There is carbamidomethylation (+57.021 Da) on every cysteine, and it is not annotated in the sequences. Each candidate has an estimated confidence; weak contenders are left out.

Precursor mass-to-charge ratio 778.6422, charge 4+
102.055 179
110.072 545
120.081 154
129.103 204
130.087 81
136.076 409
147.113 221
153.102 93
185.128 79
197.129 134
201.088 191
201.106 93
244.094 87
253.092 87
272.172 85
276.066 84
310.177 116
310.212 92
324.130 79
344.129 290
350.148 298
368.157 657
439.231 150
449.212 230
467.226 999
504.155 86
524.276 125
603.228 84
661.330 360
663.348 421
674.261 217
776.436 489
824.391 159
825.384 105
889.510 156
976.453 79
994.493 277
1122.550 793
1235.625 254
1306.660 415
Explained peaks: a1 = 102.055; Imm-H = 110.072; y1-H2O = 129.103; y1-NH3 = 130.087; Imm-Y = 136.076; y1 = 147.113; internal-LA = 185.128; internal-VP = 197.129; internal-AE = 201.088; internal-EN = 244.094; internal-HD = 253.092; internal-DC = 276.066; y2 = 310.177; internal-PVI = 310.212; internal-PMD = 344.129; b3-H2O = 350.148; b3 = 368.157; a4 = 439.231; b4-H2O = 449.212; b4 = 467.226; internal-PMDC = 504.155; y4 = 524.276; internal-PMDCV = 603.228; y5 = 661.330; b6 = 663.348; internal-PMDCVA = 674.261; b7 = 776.436; y6 = 824.391; b8 = 889.510; y8 = 994.493; y10 = 1122.550; y11 = 1235.625; y12 = 1306.660
Shortlist: {"ETHVPVILAENPMDCVAIGAGLYHDVYK": 0.99}
Modified residues: only the fixed ones | Error: +6.2 ppm | Intensity explained: 93% | Precursor neutral mass: 3110.540 Da | Order taken from the database: E1-H3, P5-V6, A9-V16, G19-A20, G21-L22, D25-V26

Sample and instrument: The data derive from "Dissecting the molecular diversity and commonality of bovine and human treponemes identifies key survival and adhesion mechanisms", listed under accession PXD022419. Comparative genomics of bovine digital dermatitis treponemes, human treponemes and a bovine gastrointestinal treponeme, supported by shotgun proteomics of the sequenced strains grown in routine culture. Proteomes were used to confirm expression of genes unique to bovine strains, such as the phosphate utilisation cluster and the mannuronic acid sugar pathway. Experimental condition: material: cell pellet. Protease: trypsin. Instrument used: Q Exactive.